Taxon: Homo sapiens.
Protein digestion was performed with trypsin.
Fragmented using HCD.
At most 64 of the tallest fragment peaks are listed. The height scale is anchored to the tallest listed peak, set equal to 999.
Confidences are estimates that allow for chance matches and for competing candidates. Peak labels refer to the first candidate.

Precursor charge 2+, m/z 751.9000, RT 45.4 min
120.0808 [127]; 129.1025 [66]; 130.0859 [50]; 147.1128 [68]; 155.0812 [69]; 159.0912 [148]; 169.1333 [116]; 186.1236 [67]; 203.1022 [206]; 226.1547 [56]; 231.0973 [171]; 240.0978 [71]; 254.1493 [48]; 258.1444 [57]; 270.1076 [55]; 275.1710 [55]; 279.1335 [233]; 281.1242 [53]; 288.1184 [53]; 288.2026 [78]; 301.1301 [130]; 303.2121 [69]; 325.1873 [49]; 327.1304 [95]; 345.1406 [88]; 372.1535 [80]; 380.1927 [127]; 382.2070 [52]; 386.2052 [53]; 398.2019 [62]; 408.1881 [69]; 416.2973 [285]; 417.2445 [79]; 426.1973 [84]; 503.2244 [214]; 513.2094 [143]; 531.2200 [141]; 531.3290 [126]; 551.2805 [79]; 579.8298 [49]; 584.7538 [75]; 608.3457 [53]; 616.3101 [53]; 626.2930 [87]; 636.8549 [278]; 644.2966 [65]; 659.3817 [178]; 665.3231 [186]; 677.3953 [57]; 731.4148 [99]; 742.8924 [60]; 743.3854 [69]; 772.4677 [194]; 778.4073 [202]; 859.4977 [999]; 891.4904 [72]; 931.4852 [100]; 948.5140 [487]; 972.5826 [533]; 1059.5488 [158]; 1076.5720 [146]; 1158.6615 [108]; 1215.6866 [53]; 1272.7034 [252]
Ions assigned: y1 at 147.11, y2 at 303.21, y3 at 416.30, y4 at 531.33, y5 at 659.38, y6 at 772.47, y7 at 859.50, y8 at 972.58, y9 at 1158.66, y9++ at 579.83, y10 at 1215.69, y10++ at 608.35, y11 at 1272.70, y11++ at 636.85, b2 at 231.10, b3 at 288.12, b4 at 345.14, b5 at 531.22, b6 at 644.30, y1-H2O at 129.10, y1-NH3 at 130.09, b3-H2O at 270.11, b4-H2O at 327.13, b5-H2O at 513.21, b6-H2O at 626.29, a2 at 203.10, a5 at 503.22, a6 at 616.31, precursor-H2O++ at 742.89, precursor-NH3++ at 743.39, GGW internal at 301.13, W immonium at 159.09
Possible peptides:
#1 TEGGWISLQDLRK	99%
Formula: C66H107N19O21
Error: -2.3 ppm
Bonds covered: 11 of 12
Observed mass: 1501.785 Da
Order not shown by the fragments: T1-E2